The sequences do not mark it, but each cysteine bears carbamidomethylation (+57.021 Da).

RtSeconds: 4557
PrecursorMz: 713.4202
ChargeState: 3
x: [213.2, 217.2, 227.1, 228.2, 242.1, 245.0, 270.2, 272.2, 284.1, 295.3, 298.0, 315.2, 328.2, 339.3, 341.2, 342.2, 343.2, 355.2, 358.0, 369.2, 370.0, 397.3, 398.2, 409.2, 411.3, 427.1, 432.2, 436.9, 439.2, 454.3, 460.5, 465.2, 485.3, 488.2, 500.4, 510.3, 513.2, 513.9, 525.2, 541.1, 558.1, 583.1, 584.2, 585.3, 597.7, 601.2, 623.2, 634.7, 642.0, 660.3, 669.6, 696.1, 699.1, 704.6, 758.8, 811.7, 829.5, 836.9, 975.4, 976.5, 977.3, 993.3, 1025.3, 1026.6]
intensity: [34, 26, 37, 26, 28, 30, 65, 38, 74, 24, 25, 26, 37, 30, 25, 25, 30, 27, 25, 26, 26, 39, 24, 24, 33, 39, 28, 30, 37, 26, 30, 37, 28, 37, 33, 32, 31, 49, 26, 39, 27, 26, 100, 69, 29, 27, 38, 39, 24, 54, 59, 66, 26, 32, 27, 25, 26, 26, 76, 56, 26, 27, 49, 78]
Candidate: LIGLLLPDITNPFFPQLAR (90%)
Share of listed intensity explained: 25%; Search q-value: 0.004; From protein: Ribose operon repressor (rbsR, P36944); Protein positions: 61-79; Protein's organism: Bacillus subtilis; Observed mass: 2137.239 Da
Marked peaks:
* 584.2 = y5
* 975.4 = y8
* 284.1 = b3
* 976.5 = y8 13C
* 397.3 = b4
* 488.2 = y8^2+
* 227.1 = b2
* 704.6 = b13^2+
* 510.3 = b5
* 758.8 = y13^2+
* 369.2 = a4
* 525.2 = b10^2+
* 341.2 = y3-H2O

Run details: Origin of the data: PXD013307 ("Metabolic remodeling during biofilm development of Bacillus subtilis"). The specimen is from Bacillus subtilis subsp. subtilis NCIB 3610 = ATCC 6051 = DSM 10. Experimental condition: strain: NCIB 3610; material: pellicle biofilm cells; time: 32 h. The protease used was trypsin. How were the ions fragmented? By HCD. Expect fragment mass errors of up to 0.5 m/z.